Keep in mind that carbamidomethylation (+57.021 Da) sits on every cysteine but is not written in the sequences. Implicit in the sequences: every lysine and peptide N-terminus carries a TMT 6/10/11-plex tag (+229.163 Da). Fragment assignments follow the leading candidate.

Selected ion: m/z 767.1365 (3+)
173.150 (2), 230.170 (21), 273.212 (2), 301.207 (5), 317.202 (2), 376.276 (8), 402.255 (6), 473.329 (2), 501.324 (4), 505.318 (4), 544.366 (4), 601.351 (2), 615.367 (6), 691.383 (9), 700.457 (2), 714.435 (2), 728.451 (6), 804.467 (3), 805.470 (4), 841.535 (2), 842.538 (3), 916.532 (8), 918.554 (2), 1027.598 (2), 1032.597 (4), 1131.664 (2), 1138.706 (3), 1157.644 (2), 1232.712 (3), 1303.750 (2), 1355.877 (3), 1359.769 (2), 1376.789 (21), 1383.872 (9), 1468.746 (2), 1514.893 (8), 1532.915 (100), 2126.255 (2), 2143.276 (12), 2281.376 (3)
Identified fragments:
376.276 y1
544.366 y3
916.532 y7
317.202 b1
601.351 b4
714.435 b5
1383.872 b9
1355.877 a9
230.170 whole tag
Leading candidate: SLGNILQAKPTSSPAK - probable
Mods: only the fixed ones
Bonds covered: 6 of 15
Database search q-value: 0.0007
Taxon: Homo sapiens
Observed mass: 2298.388 Da
Residues the ladder does not order: L2-N4, L6-K9, P10-S13, P14-A15

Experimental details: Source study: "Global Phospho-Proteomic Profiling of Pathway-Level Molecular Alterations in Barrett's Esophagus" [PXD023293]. The sample was obtained from Homo sapiens. The sample: material: esophageal biopsy; multiplexed: Barrett's esophagus, paired adjacent normal and non-Barrett's control biopsies. Proteolysis was carried out with trypsin. Analysis was carried out on Q Exactive HF-X. Peaks come from MaxQuant's processed lists, in which most multiply charged fragments are given as 1+.